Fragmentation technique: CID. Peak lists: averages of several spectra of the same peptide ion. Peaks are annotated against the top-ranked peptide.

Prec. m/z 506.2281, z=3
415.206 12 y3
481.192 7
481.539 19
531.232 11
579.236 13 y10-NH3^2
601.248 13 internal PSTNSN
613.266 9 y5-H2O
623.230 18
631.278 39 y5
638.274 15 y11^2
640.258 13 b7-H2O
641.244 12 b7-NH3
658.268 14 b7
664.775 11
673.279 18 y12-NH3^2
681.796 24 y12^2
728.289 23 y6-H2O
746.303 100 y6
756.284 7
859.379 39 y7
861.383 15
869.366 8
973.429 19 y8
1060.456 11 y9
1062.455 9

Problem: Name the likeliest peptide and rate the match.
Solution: GPSTNSNLDTDHMK [almost certain]

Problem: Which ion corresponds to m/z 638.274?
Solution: The identity of the m/z 638.274 peak is y11^2: the last 11 residues (TNSNLDTDHMK), charge 2+.

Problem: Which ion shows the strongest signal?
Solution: The signal at m/z 746.303 is annotated y6: the last 6 residues (DTDHMK), charge 1+.

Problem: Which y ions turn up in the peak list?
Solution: y3, y5, y6, y7, y8, y9, y11 and y12.